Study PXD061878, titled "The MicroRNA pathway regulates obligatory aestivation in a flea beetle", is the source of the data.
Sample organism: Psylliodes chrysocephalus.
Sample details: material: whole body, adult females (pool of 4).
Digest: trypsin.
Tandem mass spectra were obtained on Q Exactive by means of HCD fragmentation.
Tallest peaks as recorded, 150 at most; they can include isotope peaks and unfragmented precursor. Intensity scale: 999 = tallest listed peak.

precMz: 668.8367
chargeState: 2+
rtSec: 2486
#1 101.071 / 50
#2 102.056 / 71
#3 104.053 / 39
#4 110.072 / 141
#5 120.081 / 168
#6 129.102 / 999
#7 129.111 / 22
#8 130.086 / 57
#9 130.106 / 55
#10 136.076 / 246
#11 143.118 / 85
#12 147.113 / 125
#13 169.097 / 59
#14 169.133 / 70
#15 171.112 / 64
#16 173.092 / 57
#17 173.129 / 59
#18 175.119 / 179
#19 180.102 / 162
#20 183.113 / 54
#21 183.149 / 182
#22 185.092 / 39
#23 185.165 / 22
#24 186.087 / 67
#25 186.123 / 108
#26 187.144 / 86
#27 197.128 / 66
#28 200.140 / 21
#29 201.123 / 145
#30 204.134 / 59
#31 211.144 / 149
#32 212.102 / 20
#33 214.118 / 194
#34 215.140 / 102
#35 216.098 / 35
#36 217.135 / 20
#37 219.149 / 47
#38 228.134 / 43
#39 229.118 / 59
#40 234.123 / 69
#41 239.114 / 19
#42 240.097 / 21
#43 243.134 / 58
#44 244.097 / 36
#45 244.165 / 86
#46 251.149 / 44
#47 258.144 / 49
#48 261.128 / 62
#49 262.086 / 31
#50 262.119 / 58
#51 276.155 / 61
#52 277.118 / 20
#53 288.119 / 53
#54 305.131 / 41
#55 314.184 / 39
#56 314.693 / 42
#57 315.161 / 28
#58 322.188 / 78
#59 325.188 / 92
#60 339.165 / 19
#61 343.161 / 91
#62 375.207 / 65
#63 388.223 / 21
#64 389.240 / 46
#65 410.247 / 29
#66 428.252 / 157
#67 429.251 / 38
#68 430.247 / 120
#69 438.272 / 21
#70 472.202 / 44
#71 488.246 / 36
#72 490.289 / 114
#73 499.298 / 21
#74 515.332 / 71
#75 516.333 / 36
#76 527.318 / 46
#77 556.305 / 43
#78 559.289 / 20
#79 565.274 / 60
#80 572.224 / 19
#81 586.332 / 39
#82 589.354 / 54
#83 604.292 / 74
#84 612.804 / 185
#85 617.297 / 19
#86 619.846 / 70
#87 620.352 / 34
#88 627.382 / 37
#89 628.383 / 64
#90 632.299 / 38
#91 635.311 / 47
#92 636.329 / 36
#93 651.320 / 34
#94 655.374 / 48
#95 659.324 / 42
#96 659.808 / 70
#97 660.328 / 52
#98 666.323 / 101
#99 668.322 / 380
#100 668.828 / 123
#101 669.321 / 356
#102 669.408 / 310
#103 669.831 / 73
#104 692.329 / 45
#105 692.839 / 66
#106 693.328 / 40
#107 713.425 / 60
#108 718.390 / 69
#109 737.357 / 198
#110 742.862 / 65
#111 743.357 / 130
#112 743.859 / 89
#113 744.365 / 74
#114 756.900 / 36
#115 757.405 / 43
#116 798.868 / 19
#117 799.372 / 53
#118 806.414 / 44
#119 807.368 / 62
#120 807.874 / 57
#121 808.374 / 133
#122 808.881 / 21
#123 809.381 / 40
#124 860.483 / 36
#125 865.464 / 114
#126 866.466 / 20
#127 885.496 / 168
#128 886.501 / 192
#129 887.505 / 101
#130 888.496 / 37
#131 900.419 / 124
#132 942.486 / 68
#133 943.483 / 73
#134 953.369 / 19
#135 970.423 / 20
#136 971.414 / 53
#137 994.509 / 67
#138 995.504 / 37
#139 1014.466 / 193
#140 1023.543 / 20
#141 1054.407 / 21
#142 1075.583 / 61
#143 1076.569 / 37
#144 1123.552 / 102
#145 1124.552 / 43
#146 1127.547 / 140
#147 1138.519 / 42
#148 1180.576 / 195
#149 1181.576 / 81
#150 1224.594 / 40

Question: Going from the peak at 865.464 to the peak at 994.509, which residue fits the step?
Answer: Spacing 129.045 -> glutamate (E), residue mass 129.043.

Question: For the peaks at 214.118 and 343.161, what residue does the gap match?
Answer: The spacing comes out at 129.043. That corresponds to glutamate (E), residue mass 129.043.

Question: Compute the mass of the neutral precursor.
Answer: (m/z − 1.00728) × 2 = 1335.659 Da.

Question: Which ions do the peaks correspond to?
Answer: 102.056 = imm E, 120.081 = imm F, 129.102 = a1, 130.086 = y1-NH3, 130.106 = a1 isotope, 147.113 = y1, 186.123 = a2, 214.118 = b2, 258.144 = y2-H2O, 276.155 = y2, 343.161 = b3, 389.240 = y3, 472.202 = b4, 490.289 = y4, 589.354 = y5, 660.328 = prec-NH3++, 718.390 = y6, 865.464 = y7, 866.466 = y7 isotope, 994.509 = y8, 1123.552 = y9, 1124.552 = y9 isotope, 1180.576 = y10, 1181.576 = y10 isotope

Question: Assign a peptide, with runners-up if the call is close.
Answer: (cam)-VGEEFEVTIEK (85%)

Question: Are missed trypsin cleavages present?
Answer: No missed cleavages.

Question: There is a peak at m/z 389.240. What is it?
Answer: The identity of the m/z 389.240 peak is y3: the last 3 residues (IEK), charge 1+.

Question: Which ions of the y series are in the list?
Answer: y1, y2, y3, y4, y5, y6, y7, y8, y9 and y10.